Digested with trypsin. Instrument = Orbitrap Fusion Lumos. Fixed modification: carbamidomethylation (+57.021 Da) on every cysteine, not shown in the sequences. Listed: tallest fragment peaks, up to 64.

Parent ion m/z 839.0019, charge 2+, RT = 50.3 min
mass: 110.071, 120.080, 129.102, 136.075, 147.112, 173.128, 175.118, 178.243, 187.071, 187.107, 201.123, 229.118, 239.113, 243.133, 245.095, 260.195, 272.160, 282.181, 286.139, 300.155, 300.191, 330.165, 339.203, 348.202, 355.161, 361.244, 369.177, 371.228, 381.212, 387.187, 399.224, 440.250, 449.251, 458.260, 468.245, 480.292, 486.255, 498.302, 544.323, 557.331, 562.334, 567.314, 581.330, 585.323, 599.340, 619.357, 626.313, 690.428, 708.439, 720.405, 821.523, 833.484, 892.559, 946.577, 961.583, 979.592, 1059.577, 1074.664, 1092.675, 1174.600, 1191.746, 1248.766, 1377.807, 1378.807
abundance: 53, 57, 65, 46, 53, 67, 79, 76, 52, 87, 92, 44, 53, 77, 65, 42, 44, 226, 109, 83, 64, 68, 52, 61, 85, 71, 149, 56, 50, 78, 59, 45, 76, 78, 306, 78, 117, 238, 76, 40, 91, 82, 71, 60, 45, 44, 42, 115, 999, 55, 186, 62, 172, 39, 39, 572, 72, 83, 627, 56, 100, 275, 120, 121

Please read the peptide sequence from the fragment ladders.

Since the precursor at m/z 839.0019 has charge 2+, its neutral mass is 1675.989 Da.

y series, read from the C-terminus, beginning at water plus a proton (19.018):
y1 147.112: +128.094 = K
y2 260.195: +113.083 = L/I
y3 361.244: +101.049 = T
y4 498.302: +137.058 = H
y6 708.439: +210.137 = a gap that may be L/I + P (this step gives no order)
y7 821.523: +113.084 = L/I
y8 892.559: +71.036 = A
y9 979.592: +87.033 = S
y10 1092.675: +113.083 = L/I
y11 1191.746: +99.071 = V
y12 1248.766: +57.020 = G
y13 1377.807: +129.041 = E
From the last y ion up to MH+: 299.19 = a gap that this step does not resolve

b series read N-terminus first; origin at a proton (1.007):
b2 187.107: +186.100 = a gap that may be S + V (this step gives no order)
b3 300.191: +113.084 = L/I
b ion 486.255: +186.064 = a gap that may be W, or A + D, or E + G (this step gives no order)
b ion 585.323: +99.068 = V

Combined: [186.100]LEGVLSAL[210.137]HTLK. These steps give only the mass of each gap. L is written for L/I.

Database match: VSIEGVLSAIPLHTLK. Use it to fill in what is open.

- VS: calculated 186.100, observed 186.100
- PL: calculated 210.137, observed 210.137
Calculated mass 1675.987 Da; observed 1675.989 Da.

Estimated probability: 99%
Peaks accounted for: y1 at 147.112, y2 at 260.195, y3 at 361.244, y4 at 498.302, y6 at 708.439, y7 at 821.523, y8 at 892.559, y9 at 979.592, y10 at 1092.675, y11 at 1191.746, y12 at 1248.766, y13 at 1377.807, b2 at 187.107, b3 at 300.191, b5 at 486.255, b6 at 585.323, y1-H2O at 129.102, y4-H2O at 480.292, y6-H2O at 690.428, y9-H2O at 961.583, y10-H2O at 1074.664, b3-H2O at 282.181, b5-H2O at 468.245, b6-H2O at 567.314, a5 at 458.260, a6 at 557.331, int(SI-CO) at 173.128, int(EG) at 187.071, int(SI) at 201.123, int(HT) at 239.113, int(IE) at 243.133, int(LSA) at 272.160, int(EGV) at 286.139, int(IEG) at 300.155, int(SIE) at 330.165, int(PLH) at 348.202, int(VLSA) at 371.228, int(SIEG) at 387.187, int(IEGV) at 399.224, int(PLHT) at 449.251, int(PLHTL) at 562.334, imm. H at 110.071, y13 isotope at 1378.807